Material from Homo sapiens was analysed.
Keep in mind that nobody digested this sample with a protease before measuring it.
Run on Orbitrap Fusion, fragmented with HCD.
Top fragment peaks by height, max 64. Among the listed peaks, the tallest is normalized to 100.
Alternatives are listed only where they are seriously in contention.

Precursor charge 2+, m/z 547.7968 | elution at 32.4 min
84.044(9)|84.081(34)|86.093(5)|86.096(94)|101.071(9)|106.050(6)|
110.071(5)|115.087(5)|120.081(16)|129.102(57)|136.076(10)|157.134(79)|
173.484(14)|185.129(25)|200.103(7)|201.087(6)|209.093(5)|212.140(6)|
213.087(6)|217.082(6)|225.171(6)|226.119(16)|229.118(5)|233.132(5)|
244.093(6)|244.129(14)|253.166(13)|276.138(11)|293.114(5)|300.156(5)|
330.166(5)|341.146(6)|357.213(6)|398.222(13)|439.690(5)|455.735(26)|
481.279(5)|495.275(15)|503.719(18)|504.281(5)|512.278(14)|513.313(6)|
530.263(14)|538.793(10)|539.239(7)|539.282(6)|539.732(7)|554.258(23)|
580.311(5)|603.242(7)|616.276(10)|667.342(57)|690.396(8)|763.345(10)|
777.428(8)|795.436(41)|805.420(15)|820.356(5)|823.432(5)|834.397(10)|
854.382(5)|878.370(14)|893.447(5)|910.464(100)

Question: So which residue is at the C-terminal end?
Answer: Residue: serine (S).

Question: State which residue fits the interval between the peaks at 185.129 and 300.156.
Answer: Gap of 115.027 observed, consistent with residue mass 115.027 for aspartate (D).

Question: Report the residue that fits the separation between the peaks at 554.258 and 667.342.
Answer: The match is leucine or isoleucine (L/I): gap 113.084, residue mass 113.084.

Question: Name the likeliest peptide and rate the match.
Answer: ALDKIRYES 99%

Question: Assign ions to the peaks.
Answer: E-H2O immonium = 84.044, K-NH3 immonium = 84.081, L/I immonium = 86.096, y1 = 106.050, Y immonium = 136.076, a2 = 157.134, b2 = 185.129, y2-H2O = 217.082, internal LD = 229.118, internal DK = 244.129, internal YE = 293.114, b3 = 300.156, internal LDK = 357.213, y6^2 = 398.222, y7^2 = 455.735, b8^2 = 495.275, y8^2 = 512.278, internal DKIR = 513.313, parent-H2O^2 = 538.793, parent-NH3^2 = 539.282, y4 = 554.258, y5 = 667.342, y6-H2O = 777.428, y6 = 795.436, y7 = 910.464